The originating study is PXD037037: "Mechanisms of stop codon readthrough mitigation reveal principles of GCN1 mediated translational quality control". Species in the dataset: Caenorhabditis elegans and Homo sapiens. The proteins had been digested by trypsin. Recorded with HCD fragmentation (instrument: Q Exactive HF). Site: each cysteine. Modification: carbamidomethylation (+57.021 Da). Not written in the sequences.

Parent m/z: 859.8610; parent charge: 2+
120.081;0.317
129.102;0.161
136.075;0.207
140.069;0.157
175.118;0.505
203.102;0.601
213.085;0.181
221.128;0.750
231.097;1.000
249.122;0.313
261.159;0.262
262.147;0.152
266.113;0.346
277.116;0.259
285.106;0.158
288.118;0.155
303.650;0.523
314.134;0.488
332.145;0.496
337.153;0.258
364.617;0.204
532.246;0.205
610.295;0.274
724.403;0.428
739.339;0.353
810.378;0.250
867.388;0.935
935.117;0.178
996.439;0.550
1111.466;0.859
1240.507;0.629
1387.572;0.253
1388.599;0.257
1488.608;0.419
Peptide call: TETFEDEGAENSFSR
Confidence in the match: near certain, 99%
Monoisotopic mass: 1717.7067 Da; Mass error: +0.4 ppm; Explained intensity: 73%; Cleavages seen: 11 of 14; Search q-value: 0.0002; Source protein: Failed axon connections homolog (FAXC, Q5TGI0); Protein positions: 367-381; Protein's organism: Homo sapiens; Order not fixed by the main ion series: T1-E2, N11-F13
Marked peaks: 175.118 [y1] | 262.147 [y2] | 610.295 [y5] | 739.339 [y6] | 810.378 [y7] | 867.388 [y8] | 996.439 [y9] | 1111.466 [y10] | 1240.507 [y11] | 1387.572 [y12] | 1488.608 [y13] | 231.097 [b2] | 332.145 [b3] | 213.085 [b2-H2O] | 314.134 [b3-H2O] | 203.102 [a2] | 221.128 [internal-TF-CO] | 249.122 [internal-TF] | 277.116 [internal-FE] | 120.081 [Imm-F]